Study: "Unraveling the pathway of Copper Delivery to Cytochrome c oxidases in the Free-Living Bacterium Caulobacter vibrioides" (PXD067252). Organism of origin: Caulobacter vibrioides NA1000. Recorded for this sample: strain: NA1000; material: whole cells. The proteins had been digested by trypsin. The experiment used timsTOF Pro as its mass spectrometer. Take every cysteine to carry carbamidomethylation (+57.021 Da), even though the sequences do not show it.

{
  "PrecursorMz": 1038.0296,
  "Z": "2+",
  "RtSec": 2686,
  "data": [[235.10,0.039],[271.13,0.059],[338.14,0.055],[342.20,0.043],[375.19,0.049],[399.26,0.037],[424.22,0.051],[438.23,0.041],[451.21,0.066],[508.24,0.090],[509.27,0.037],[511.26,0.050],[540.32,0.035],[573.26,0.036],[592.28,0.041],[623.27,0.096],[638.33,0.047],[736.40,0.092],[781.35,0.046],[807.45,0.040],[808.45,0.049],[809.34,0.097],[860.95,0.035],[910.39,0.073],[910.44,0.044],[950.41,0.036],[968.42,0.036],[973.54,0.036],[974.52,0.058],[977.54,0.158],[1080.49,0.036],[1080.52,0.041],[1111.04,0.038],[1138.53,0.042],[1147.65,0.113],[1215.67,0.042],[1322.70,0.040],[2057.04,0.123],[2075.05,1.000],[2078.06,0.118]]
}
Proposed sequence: EPELGDWTGLGLAVQAYQK (90%)
Modified residues: none | Calculated monoisotopic mass: 2074.0371 Da | Protein: Bifunctional protein PutA (putA, A0A0H3C5Q1) | Taxon: Caulobacter vibrioides
Assignments: b3-H2O 338.14, y3 438.23, b4-H2O 451.21, b5-H2O 508.24, y4 509.27, b6-H2O 623.27, y6 736.40, y7 807.45, b7-H2O 809.34, b8-H2O 910.39, y9 977.54, b10-H2O 1080.49, y11 1147.65, precursor 2075.05